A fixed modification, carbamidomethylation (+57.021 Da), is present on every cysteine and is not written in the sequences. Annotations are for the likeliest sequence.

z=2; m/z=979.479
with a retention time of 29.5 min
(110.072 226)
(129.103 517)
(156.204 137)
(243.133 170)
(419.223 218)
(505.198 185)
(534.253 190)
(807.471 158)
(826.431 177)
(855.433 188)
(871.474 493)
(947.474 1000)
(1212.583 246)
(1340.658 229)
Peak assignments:
immonium H: 110.072
y1-H2O: 129.103
b2: 243.133
y4: 419.223
b4: 505.198
y5: 534.253
y8: 855.433
parent-CH4SO^2: 947.474
y11: 1212.583
y12: 1340.658
Sequence: LEM(ox)DLKDLEAHIDSANK - 0.90
Molecular formula: C82H136N22O31S
Calculated mass: 1956.9463 Da
Bonds covered: 7 of 16
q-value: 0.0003
Protein match: Myosin-9 (MYH9, P35579)
Residues: 1615-1631
Organism: Homo sapiens
Residues the ladder does not order: L1-E2, M3-D4, D7-E9, A10-I12, S14-K17

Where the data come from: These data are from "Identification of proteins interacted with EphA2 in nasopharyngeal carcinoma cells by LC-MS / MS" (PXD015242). The sample derives from Homo sapiens. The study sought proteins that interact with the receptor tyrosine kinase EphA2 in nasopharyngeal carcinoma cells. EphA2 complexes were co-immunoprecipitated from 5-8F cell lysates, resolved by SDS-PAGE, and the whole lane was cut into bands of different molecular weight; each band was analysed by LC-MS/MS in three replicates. Enzymatic digestion was performed using trypsin. Instrument: Q Exactive; fragmentation: HCD.